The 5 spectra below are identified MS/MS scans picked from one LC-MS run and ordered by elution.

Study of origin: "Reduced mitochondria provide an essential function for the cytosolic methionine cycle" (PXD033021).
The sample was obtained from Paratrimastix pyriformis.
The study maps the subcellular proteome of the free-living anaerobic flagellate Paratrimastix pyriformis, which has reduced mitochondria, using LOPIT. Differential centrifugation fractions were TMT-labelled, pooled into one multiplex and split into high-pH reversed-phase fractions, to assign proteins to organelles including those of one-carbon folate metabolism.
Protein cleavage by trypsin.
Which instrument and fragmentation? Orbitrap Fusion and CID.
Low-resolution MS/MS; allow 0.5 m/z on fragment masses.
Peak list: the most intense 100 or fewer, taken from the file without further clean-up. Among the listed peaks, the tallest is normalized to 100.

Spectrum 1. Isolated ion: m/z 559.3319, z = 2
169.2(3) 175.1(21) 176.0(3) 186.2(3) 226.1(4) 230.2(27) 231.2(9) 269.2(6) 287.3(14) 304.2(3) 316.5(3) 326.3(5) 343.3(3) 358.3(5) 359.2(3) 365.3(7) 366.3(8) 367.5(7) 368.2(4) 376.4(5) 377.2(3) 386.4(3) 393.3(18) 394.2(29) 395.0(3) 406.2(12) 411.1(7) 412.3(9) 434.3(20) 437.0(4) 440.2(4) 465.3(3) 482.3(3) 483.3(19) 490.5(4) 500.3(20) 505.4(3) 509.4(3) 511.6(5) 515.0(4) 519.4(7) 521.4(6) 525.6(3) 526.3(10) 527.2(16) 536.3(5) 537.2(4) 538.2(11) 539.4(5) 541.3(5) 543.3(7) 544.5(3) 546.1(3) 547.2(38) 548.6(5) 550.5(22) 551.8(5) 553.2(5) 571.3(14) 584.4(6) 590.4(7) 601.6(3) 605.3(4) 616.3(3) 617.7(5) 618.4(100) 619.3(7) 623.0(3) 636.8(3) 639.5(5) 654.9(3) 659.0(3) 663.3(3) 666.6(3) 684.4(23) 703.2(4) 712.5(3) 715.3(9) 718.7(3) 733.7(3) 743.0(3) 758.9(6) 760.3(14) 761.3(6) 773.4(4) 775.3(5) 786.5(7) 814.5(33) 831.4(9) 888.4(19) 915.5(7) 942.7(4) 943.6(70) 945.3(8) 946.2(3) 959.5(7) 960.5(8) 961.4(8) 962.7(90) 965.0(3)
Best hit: [TMT6plex]-GFLAPVER (99%)
Modified residues: a TMT 6/10/11-plex tag on the N-terminus | Calculated mass: 1116.6494 Da | Bonds covered: 6 of 7 | Organism: Paratrimastix pyriformis | Residues the ladder does not order: P5-V6
Labelled peaks: y1 at 175.1 | b1 at 287.3 | y2 at 304.2 | a2 at 406.2 | b2 at 434.3 | y4-H2O at 482.3 | y4-NH3 at 483.3 | y4 at 500.3 | a3 at 519.4 | b3 at 547.2 | prec-H2O 2+ at 550.5 | y5 at 571.3 | b4 at 618.4 | b4 isotope at 619.3 | y6 at 684.4 | b6 at 814.5 | y7 at 831.4 | b7 at 943.6

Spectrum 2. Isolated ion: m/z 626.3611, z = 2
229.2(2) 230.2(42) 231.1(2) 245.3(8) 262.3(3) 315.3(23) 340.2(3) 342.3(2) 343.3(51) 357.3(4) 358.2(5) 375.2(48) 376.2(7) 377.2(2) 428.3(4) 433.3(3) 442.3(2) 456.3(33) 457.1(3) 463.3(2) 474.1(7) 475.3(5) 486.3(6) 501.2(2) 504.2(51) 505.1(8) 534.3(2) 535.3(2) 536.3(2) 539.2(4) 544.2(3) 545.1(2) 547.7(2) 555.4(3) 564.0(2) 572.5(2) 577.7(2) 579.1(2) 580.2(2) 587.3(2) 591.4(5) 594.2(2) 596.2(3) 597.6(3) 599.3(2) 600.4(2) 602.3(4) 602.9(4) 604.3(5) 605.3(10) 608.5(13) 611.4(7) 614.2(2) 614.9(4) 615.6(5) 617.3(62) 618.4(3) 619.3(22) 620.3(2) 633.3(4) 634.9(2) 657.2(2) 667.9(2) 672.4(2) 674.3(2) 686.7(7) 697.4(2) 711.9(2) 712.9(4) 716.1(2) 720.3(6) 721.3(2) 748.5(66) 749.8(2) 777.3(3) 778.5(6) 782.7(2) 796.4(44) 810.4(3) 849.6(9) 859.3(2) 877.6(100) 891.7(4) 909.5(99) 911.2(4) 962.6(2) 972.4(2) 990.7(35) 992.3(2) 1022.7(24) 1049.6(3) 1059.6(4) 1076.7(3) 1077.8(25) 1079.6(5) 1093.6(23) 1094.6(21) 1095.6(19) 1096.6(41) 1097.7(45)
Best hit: [TMT6plex]-IIYEELSR (99%)
Modified residues: a TMT 6/10/11-plex tag on the N-terminus | Calculated mass: 1250.7073 Da | Bonds covered: 7 of 7 | Organism: Paratrimastix pyriformis | Residues the ladder does not order: none
Labelled peaks: y2-NH3 at 245.3 | y2 at 262.3 | a1 at 315.3 | b1 at 343.3 | y3-H2O at 357.3 | y3-NH3 at 358.2 | y3 at 375.2 | y3 isotope at 376.2 | a2 at 428.3 | b2 at 456.3 | b2 isotope at 457.1 | y4-H2O at 486.3 | y4 at 504.2 | y4 isotope at 505.1 | a3 at 591.4 | prec-H2O 2+ at 617.3 | b3 at 619.3 | b3 isotope at 620.3 | y5 at 633.3 | b4 at 748.5 | y6 at 796.4 | a5 at 849.6 | b5 at 877.6 | y7 at 909.5 | b6 at 990.7 | b7-H2O at 1059.6 | b7 at 1077.8

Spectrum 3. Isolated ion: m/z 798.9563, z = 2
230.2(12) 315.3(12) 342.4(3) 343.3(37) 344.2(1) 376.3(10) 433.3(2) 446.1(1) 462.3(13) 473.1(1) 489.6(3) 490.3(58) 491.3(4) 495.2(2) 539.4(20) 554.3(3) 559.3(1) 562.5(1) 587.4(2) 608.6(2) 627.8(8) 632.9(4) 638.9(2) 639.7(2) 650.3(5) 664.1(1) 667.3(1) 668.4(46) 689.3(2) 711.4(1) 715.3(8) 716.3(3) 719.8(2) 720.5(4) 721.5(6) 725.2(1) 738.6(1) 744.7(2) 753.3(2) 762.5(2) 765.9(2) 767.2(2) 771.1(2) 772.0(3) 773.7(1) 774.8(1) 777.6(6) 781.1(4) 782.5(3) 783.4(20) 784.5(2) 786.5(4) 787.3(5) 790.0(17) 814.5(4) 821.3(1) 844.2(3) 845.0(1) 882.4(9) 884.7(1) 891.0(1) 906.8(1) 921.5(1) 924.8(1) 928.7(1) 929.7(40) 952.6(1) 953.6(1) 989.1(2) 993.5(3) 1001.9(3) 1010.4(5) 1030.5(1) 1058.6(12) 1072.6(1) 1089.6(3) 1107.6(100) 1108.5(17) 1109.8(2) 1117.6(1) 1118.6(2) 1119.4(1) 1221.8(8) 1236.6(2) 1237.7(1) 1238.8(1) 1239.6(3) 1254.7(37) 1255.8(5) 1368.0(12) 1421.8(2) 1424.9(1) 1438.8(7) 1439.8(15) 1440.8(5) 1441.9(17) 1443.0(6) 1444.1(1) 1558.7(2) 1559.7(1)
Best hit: [TMT6plex]-LFPQVDEYK[TMT6plex] (99%)
Modified residues: a TMT 6/10/11-plex tag on the N-terminus and a TMT 6/10/11-plex tag on K9 | Calculated mass: 1595.8965 Da | Bonds covered: 8 of 8 | Organism: Paratrimastix pyriformis | Residues the ladder does not order: none
Labelled peaks: a1 at 315.3 | b1 at 343.3 | y1 at 376.3 | a2 at 462.3 | b2 at 490.3 | b2 isotope at 491.3 | y2 at 539.4 | y7 2+ at 554.3 | y8 2+ at 627.8 | y3 at 668.4 | b4 at 715.3 | b4 isotope at 716.3 | y4 at 783.4 | y4 isotope at 784.5 | a5 at 786.5 | prec-H2O 2+ at 790.0 | b5 at 814.5 | y5 at 882.4 | b6 at 929.7 | y6-NH3 at 993.5 | y6 at 1010.4 | b7 at 1058.6 | y7-H2O at 1089.6 | y7 at 1107.6 | y7 isotope at 1108.5 | b8 at 1221.8 | y8-H2O at 1236.6 | y8 at 1254.7 | y8 isotope at 1255.8

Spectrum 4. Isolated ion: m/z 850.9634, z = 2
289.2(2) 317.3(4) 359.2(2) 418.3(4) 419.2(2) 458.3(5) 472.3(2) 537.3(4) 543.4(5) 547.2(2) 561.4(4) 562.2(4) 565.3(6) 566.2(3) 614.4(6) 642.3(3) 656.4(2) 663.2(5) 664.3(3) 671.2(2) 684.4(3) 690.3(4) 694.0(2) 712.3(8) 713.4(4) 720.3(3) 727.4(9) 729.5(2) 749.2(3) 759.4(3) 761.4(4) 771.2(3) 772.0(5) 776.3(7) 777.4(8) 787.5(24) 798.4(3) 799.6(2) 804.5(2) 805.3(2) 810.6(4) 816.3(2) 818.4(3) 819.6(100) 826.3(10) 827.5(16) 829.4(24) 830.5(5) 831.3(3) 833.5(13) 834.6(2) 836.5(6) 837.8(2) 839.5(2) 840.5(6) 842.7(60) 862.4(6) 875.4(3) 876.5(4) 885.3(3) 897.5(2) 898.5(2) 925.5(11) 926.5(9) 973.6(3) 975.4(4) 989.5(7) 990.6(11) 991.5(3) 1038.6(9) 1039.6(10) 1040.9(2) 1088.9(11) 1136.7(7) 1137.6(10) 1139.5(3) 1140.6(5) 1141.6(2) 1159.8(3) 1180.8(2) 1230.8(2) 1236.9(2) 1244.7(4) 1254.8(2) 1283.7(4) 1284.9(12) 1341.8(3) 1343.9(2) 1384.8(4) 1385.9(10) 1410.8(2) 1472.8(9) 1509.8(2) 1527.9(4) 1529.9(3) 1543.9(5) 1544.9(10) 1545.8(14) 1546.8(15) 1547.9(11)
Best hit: [TMT6plex]-STFFNVLTNSSVR (99%)
Modified residues: a TMT 6/10/11-plex tag on the N-terminus | Calculated mass: 1699.9096 Da | Bonds covered: 8 of 12 | Organism: Paratrimastix pyriformis | Residues the ladder does not order: N9-R13
Labelled peaks: a1 at 289.2 | b1 at 317.3 | b2 at 418.3 | a3 at 537.3 | b3-H2O at 547.2 | y5 at 562.2 | b3 at 565.3 | y6 at 663.2 | y6 isotope at 664.3 | a4 at 684.4 | b4 at 712.3 | b4 isotope at 713.4 | y7-NH3 at 759.4 | y7 at 776.3 | a5 at 798.4 | b5 at 826.3 | y8 at 875.4 | a6 at 897.5 | b6 at 925.5 | y9 at 989.5 | b7 at 1038.6 | y10 at 1136.7 | b8 at 1139.5 | y11 at 1283.7 | b11-NH3 at 1410.8 | b12-NH3 at 1509.8

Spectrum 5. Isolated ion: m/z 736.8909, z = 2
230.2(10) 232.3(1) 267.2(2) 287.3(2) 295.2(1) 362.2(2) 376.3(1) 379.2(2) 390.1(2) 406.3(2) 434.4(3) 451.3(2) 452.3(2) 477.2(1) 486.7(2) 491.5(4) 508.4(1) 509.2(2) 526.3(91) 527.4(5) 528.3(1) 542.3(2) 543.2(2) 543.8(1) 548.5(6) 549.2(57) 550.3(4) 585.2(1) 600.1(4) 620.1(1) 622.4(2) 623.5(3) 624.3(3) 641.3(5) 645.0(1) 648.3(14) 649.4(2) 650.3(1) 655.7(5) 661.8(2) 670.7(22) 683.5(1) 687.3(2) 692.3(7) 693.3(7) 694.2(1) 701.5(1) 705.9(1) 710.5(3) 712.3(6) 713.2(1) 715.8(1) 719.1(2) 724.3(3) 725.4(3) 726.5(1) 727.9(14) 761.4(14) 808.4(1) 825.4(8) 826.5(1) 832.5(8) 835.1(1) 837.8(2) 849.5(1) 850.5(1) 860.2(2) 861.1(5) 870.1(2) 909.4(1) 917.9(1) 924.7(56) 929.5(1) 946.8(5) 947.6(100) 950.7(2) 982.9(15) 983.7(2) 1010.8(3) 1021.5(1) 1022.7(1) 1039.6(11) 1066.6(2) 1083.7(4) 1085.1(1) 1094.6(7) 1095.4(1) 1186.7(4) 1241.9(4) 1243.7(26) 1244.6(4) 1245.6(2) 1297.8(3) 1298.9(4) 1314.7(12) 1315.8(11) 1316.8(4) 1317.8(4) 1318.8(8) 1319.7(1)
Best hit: [TMT6plex]-GFDVLADFFGR (99%)
Modified residues: a TMT 6/10/11-plex tag on the N-terminus | Calculated mass: 1471.7663 Da | Bonds covered: 8 of 10 | Organism: Paratrimastix pyriformis | Residues the ladder does not order: F9-R11
Labelled peaks: b1 at 287.3 | y3-NH3 at 362.2 | y3 at 379.2 | b2 at 434.4 | y4-NH3 at 509.2 | y4 at 526.3 | y4 isotope at 527.4 | b3 at 549.2 | b3 isotope at 550.3 | y5 at 641.3 | b4 at 648.3 | b4 isotope at 649.4 | y6 at 712.3 | y6 isotope at 713.2 | prec-H2O 2+ at 727.9 | b5 at 761.4 | y7 at 825.4 | y7 isotope at 826.5 | b6 at 832.5 | y8 at 924.7 | b7 at 947.6 | y9 at 1039.6 | b8 at 1094.6 | y10 at 1186.7